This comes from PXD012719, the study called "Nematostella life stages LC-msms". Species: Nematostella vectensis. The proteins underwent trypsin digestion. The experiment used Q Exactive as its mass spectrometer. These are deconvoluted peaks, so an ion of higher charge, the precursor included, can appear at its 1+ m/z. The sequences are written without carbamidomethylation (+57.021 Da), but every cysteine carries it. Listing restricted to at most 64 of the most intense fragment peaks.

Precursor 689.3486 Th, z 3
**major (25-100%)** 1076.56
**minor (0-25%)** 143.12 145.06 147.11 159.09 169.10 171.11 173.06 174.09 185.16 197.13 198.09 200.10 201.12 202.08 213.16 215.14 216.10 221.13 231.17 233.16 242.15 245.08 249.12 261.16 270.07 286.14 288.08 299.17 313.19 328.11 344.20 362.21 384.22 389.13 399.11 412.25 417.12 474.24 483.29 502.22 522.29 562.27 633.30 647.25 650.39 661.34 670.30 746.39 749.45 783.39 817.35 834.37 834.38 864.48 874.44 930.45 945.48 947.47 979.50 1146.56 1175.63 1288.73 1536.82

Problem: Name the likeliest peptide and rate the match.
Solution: DGDEITFIVPDDVKDLFK (prob. 99%)

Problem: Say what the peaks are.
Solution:
mz,ion
145.06,a2
147.11,y1
173.06,b2
185.16,internal IV-CO
197.13,internal VP
213.16,internal IV
215.14,internal IT
221.13,internal TF-CO
233.16,internal FI-CO
245.08,internal DE
249.12,internal TF
261.16,internal FI
270.07,b3-H2O
288.08,b3
328.11,internal PDD
344.20,internal ITF-H2O
362.21,internal ITF
389.13,a4
399.11,b4-H2O
417.12,b4
522.29,y4
650.39,y5
670.30,internal PDDVKD
749.45,y6
864.48,y7
979.50,y8
1076.56,y9
1175.63,y10
1288.73,y11
1536.82,y13

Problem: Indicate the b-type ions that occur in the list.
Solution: b2, b3 and b4.

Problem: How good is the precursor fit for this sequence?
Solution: Calculated m/z 689.3491 implies an error of -0.8 ppm.

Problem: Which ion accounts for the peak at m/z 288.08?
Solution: Identity of m/z 288.08: b3 - the first 3 residues (DGD), charge 1+.